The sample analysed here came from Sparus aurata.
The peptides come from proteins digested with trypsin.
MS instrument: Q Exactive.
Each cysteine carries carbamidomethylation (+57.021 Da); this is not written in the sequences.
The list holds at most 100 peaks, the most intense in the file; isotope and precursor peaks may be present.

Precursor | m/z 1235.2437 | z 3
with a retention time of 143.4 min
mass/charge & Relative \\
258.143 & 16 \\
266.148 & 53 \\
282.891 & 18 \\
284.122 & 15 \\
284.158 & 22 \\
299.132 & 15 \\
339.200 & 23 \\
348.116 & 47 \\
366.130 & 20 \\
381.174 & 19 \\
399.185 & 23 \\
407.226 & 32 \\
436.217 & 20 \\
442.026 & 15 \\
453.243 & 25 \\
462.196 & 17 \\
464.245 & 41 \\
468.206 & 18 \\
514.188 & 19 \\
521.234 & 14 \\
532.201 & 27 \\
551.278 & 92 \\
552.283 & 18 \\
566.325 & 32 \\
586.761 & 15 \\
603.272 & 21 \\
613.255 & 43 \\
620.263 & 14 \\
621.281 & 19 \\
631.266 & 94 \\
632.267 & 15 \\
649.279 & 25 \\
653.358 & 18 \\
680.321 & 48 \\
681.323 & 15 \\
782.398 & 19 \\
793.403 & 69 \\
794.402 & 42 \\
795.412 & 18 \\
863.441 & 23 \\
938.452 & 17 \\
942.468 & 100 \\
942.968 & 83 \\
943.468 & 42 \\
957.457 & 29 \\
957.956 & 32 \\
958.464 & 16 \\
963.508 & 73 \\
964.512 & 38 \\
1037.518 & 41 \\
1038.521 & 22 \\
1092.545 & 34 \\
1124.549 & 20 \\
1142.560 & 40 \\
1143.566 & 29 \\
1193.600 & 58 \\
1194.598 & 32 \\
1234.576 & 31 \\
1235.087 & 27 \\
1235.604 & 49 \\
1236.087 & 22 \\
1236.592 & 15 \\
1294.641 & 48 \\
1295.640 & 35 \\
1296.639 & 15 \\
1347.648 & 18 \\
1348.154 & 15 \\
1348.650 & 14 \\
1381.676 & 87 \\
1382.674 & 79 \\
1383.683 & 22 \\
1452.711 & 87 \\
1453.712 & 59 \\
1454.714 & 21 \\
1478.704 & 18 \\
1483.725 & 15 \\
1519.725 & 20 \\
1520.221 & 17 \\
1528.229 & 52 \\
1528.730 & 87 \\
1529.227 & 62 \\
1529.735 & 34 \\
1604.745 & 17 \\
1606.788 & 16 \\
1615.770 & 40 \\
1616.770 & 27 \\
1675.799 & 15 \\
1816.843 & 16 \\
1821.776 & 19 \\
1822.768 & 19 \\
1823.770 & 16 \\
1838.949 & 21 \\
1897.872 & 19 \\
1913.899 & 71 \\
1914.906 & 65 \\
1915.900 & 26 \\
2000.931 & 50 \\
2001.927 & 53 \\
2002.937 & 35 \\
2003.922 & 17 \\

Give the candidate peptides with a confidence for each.
#1 DSYPSVPGALNLSESSVSPSNYASTTEGIIESGPYK (confidence 0.90)

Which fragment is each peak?
266.148 is internal PSV-H2O, 284.158 is internal PSV, 299.132 is internal PSN, 339.200 is internal PGAL, 348.116 is b3-H2O, 366.130 is b3, 407.226 is y3, 453.243 is internal PGALN, 462.196 is internal PSNY, 464.245 is y4, 532.201 is b5-H2O, 551.278 is y5, 552.283 is y5 isotope, 566.325 is internal PGALNL, 620.263 is internal PSNYAS, 621.281 is a6, 631.266 is b6-H2O, 632.267 is b6-H2O isotope, 649.279 is b6, 680.321 is y6, 681.323 is y6 isotope, 793.403 is y7, 794.402 is y7 isotope, 795.412 is y7 2nd isotope, 957.457 is y18 2+, 957.956 is y18 2+ isotope, 958.464 is y18 2+ 2nd isotope, 963.508 is y9, 964.512 is y9 isotope, 1092.545 is y10, 1193.600 is y11, 1194.598 is y11 isotope, 1294.641 is y12, 1295.640 is y12 isotope, 1296.639 is y12 2nd isotope, 1381.676 is y13, 1382.674 is y13 isotope, 1383.683 is y13 2nd isotope, 1452.711 is y14, 1453.712 is y14 isotope, 1454.714 is y14 2nd isotope, 1528.229 is y30 2+, 1528.730 is y30 2+ isotope, 1529.227 is y30 2+ 2nd isotope, 1529.735 is y30 2+ 3rd isotope, 1604.745 is b16, 1615.770 is y15, 1616.770 is y15 isotope, 1816.843 is y17, 1913.899 is y18, 1914.906 is y18 isotope, 1915.900 is y18 2nd isotope, 2000.931 is y19, 2001.927 is y19 isotope, 2002.937 is y19 2nd isotope

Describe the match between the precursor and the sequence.
Taking 1235.2548 as the calculated m/z, the error equals -9.0 ppm.

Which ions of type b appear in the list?
b3, b6 and b16.

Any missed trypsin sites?
It has none.

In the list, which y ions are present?
y3, y4, y5, y6, y7, y9, y10, y11, y12, y13, y14, y15, y17, y18, y19 and y30.